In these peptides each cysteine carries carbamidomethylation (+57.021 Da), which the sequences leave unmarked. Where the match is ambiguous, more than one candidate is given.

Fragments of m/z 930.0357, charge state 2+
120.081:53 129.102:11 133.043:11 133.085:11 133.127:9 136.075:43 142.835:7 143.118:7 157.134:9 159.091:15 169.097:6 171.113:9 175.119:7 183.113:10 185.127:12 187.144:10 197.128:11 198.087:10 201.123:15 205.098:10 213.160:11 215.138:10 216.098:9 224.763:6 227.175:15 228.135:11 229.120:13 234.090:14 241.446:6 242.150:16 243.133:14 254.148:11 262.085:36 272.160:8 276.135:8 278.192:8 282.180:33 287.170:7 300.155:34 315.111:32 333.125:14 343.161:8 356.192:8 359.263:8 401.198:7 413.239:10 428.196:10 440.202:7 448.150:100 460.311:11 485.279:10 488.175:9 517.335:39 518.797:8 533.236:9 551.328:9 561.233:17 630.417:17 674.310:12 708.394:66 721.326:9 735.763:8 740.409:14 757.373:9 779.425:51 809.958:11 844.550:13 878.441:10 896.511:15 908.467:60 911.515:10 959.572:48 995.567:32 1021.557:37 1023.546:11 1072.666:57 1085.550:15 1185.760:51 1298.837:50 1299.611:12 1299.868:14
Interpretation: CTADILLLDTLLGTLVK (prob. 99%)
Modified residues: only the fixed ones; Precursor error: +4.5 ppm; Intensity explained: 41%; Source protein: E3 ubiquitin-protein ligase UBR5 (UBR5, O95071); Stretches of unproven order: C1-T2, T10-L11, L15-K17
What each peak is: 129.102 y1-18 | 133.043 a1 | 234.090 a2 | 254.148 internal-LGT-18 | 262.085 b2 | 272.160 internal-LGT | 300.155 internal-ADI | 315.111 b3-18 | 333.125 b3 | 359.263 y3 | 413.239 internal-ADIL | 448.150 b4 | 460.311 y4 | 517.335 y5 | 533.236 a5 | 561.233 b5 | 630.417 y6 | 674.310 b6 | 844.550 y8 | 959.572 y9 | 1072.666 y10 | 1185.760 y11 | 1298.837 y12

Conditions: The sample was obtained from Homo sapiens. Sample details: strain: RPE-1; material: cells; time: 2 h chase. Enzyme: trypsin. These are HCD spectra.